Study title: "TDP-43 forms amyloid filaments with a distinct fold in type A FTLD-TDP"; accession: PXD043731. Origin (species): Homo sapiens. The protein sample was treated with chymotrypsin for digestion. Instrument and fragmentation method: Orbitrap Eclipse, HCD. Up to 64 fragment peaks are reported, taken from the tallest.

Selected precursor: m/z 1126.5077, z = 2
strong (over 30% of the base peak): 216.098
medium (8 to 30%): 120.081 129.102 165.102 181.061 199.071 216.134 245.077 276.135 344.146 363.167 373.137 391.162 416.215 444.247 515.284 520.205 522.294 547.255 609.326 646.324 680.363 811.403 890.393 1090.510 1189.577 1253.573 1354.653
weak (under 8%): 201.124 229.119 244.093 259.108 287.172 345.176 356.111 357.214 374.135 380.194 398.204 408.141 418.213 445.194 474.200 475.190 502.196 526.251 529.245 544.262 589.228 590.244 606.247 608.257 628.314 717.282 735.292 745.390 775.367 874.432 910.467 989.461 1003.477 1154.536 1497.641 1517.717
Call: SQFQDEYSLDEVMASKEVF, almost certain
Molecular formula: C99H146N22O36S; Monoisotopic mass: 2250.9991 Da; Precursor error: +0.8 ppm; Explained intensity: 54%; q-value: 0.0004; Protein: Sterol carrier protein 2 (SCP2, P22307); Position in protein: 198-216; Species: Homo sapiens; Observed mass: 2251.001 Da; Residues whose order the peaks leave open: S1-Q2, Q4-D5, S8-L9, D10-E11, K16-F19
Fragment ions:
216.098 b2
363.167 b3
391.162 int FQD
609.326 y5
522.294 y4
811.403 y7
120.081 Imm-F
680.363 y6
444.247 int SKEV
416.215 int ASKE
520.205 int FQDE
1354.653 y12
373.137 int QDE
199.071 b2-NH3
344.146 int DEV
418.213 int MASK
589.228 b5-NH3
345.176 int SKE
1154.536 y10
287.172 int ASK
1517.717 y13
735.292 b6
717.282 b6-H2O
606.247 b5
445.194 int SLDE
408.141 int DEY
474.200 b4-NH3
357.214 int KEV
910.467 y8